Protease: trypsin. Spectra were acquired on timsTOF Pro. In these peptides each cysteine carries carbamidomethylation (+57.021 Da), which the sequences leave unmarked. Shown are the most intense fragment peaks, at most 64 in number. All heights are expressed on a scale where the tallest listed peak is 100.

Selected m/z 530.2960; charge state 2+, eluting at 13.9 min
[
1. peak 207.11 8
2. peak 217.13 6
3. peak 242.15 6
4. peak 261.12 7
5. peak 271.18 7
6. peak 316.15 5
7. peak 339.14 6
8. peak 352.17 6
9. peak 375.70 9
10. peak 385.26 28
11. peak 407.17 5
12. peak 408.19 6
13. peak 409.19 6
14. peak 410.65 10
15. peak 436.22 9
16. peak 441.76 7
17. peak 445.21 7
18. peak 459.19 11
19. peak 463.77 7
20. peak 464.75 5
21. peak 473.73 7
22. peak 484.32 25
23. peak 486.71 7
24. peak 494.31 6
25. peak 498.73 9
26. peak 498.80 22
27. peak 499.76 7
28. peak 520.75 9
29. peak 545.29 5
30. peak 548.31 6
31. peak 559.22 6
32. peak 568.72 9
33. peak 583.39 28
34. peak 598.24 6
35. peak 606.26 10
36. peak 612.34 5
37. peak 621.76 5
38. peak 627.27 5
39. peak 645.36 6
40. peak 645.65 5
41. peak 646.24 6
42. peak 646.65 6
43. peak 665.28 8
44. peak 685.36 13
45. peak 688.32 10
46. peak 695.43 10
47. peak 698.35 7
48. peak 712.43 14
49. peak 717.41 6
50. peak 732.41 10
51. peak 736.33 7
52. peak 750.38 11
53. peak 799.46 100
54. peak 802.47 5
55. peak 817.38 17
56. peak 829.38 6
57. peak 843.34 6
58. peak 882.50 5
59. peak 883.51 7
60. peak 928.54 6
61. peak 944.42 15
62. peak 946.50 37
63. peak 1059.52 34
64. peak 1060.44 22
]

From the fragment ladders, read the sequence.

In neutral form, the 2+ precursor at m/z 530.2960 has a mass of 1058.577 Da.

y ladder, read from the C-terminal end, beginning with water plus a proton (19.018):
y(n) 385.26: +366.24 = residues not identified by this step
y(n) 484.32: +99.06 = V
y(n) 583.39: +99.07 = V
y(n) 712.43: +129.04 = E
y(n) 799.46: +87.03 = S
y(n) 946.50: +147.04 = M(+15.99)
Gap from the last y ion to MH+: 113.08 = L/I

These steps get as far as LM[+15.9949]SEVV[366.24 Da], leaving the gaps open. Mass does not tell L from I, so L stands for either.

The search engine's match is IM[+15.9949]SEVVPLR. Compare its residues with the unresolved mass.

- PLR: calculated 366.238, observed 366.24
Whole peptide: calculated 1058.579 Da, measured 1058.577.

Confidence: 0.99
Explained peaks:
m/z 385.26: y3
m/z 484.32: y4
m/z 583.39: y5
m/z 712.43: y6
m/z 799.46: y7
m/z 946.50: y8
m/z 261.12: b2
m/z 271.18: y2-NH3
m/z 882.50: y8-CH4SO
m/z 464.75: y8-H2O(2+)
m/z 459.19: b4-H2O
m/z 316.15: internal SEV